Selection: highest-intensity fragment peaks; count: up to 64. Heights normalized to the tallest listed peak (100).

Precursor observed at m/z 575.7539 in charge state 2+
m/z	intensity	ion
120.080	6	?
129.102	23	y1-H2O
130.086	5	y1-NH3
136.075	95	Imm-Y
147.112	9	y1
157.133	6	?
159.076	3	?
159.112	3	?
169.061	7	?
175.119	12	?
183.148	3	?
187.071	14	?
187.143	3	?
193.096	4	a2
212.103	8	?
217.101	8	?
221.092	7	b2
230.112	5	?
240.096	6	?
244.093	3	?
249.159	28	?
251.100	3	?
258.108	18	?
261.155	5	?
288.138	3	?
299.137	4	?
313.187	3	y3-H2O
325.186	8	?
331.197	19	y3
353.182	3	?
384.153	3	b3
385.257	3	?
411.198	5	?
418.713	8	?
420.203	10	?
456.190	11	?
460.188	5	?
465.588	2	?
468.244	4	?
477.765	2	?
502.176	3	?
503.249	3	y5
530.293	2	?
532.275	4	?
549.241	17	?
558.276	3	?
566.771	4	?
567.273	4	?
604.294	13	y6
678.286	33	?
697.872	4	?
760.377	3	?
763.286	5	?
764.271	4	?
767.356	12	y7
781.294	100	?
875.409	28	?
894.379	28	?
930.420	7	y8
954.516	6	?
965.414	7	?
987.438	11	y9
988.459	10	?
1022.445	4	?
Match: YGYYTGDPSK 99%
Modifications: none | Error: -4.0 ppm | Cleavages seen: 7 of 9 | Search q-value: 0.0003 | Residues whose order the peaks leave open: G6-D7, P8-S9

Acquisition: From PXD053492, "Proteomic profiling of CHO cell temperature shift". The sample comes from Cricetulus griseus. The sample: strain: CHO-K1 (monoclonal antibody producing); material: cells; medium: SFM-II; treatment: temperature shift to 31 °C. Proteolysis: trypsin. Acquisition details: instrument Orbitrap Eclipse, fragmentation HCD.